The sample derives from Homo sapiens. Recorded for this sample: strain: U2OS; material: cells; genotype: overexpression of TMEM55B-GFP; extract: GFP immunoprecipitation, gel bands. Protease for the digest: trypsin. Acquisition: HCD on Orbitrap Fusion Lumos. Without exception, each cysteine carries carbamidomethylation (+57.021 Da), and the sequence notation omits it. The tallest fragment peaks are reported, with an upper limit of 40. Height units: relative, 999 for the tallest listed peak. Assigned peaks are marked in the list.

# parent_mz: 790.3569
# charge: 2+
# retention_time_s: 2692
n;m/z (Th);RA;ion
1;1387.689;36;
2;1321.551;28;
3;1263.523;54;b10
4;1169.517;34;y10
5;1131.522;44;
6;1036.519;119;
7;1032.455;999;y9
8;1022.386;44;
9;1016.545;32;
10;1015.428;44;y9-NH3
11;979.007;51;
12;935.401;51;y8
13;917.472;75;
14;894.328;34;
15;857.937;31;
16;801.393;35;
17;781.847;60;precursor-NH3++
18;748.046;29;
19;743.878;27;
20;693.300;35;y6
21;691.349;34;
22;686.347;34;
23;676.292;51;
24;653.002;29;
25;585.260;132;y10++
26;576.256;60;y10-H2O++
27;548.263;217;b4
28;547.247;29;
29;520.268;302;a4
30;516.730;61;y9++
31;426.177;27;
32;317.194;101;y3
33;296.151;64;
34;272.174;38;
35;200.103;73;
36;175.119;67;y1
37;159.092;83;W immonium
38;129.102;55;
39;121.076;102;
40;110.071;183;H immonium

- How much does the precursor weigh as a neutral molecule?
  Multiplying (m/z − 1.00728) by 2 gives a neutral mass of 1578.699 Da.

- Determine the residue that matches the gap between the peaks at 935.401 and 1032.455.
  A gap of 97.054 fits proline (P), residue mass 97.053.

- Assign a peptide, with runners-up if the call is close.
  [Gln->pyro-Glu]-QIWHPNQTCDAAR, secure

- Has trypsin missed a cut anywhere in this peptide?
  None.

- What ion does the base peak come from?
  The ion at m/z 1032.455 is y9, corresponding to the last 9 residues (PNQTCDAAR), charge 1+.

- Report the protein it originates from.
  E3 ubiquitin-protein ligase RNF19A (RNF19A, Q9NV58), residues 256 to 268.